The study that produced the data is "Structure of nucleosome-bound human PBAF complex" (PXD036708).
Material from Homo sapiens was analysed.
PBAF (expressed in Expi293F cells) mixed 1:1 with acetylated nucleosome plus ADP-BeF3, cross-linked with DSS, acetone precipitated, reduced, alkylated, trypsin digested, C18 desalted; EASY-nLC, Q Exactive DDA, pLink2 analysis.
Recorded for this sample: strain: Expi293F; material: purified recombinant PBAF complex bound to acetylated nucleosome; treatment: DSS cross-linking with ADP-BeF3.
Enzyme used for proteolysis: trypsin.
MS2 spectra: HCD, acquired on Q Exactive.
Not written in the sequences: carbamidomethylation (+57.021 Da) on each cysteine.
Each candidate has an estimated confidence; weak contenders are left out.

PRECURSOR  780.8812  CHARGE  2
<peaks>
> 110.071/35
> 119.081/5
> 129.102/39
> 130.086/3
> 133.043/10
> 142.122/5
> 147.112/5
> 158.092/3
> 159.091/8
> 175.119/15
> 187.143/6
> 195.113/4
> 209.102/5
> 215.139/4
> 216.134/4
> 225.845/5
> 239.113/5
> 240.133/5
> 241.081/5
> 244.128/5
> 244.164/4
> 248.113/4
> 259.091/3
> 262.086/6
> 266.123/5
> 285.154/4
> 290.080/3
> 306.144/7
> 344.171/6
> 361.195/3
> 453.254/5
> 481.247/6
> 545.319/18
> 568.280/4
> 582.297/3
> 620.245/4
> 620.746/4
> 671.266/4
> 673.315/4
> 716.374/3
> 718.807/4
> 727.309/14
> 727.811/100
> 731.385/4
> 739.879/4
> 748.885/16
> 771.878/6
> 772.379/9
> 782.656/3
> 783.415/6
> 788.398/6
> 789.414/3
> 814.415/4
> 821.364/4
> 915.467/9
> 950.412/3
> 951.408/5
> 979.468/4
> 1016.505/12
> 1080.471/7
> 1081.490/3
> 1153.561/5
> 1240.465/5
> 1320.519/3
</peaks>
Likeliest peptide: SKGAHTTM[+15.9949]ADALWR, very high, 98%
Modified residues: oxidation on M8; Theoretical neutral mass: 1559.7515 Da; Precursor error: -2.3 ppm; Matched intensity: 32%; Backbone bonds with an ion: 7 of 13; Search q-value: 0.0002; Organism: Homo sapiens
Assigned peaks:
<peaks>
> 110.071/35 <Imm-H>
> 119.081/5 <unassigned>
> 129.102/39 <unassigned>
> 130.086/3 <unassigned>
> 133.043/10 <unassigned>
> 142.122/5 <unassigned>
> 147.112/5 <unassigned>
> 158.092/3 <y1-NH3>
> 159.091/8 <Imm-W>
> 175.119/15 <y1>
> 187.143/6 <unassigned>
> 195.113/4 <unassigned>
> 209.102/5 <unassigned>
> 215.139/4 <unassigned>
> 216.134/4 <b2>
> 225.845/5 <unassigned>
> 239.113/5 <unassigned>
> 240.133/5 <unassigned>
> 241.081/5 <unassigned>
> 244.128/5 <unassigned>
> 244.164/4 <unassigned>
> 248.113/4 <unassigned>
> 259.091/3 <unassigned>
> 262.086/6 <unassigned>
> 266.123/5 <GAH internal>
> 285.154/4 <unassigned>
> 290.080/3 <unassigned>
> 306.144/7 <unassigned>
> 344.171/6 <y2-NH3>
> 361.195/3 <y2>
> 453.254/5 <a5>
> 481.247/6 <b5>
> 545.319/18 <y4>
> 568.280/4 <unassigned>
> 582.297/3 <b6>
> 620.245/4 <unassigned>
> 620.746/4 <unassigned>
> 671.266/4 <unassigned>
> 673.315/4 <y12(2+)>
> 716.374/3 <unassigned>
> 718.807/4 <unassigned>
> 727.309/14 <unassigned>
> 727.811/100 <unassigned>
> 731.385/4 <y6>
> 739.879/4 <unassigned>
> 748.885/16 <p-CH4SO(2+)>
> 771.878/6 <p-H2O(2+)>
> 772.379/9 <p-NH3(2+)>
> 782.656/3 <unassigned>
> 783.415/6 <unassigned>
> 788.398/6 <unassigned>
> 789.414/3 <unassigned>
> 814.415/4 <y7-CH4SO>
> 821.364/4 <unassigned>
> 915.467/9 <y8-CH4SO>
> 950.412/3 <unassigned>
> 951.408/5 <unassigned>
> 979.468/4 <y8>
> 1016.505/12 <unassigned>
> 1080.471/7 <unassigned>
> 1081.490/3 <unassigned>
> 1153.561/5 <unassigned>
> 1240.465/5 <unassigned>
> 1320.519/3 <unassigned>
</peaks>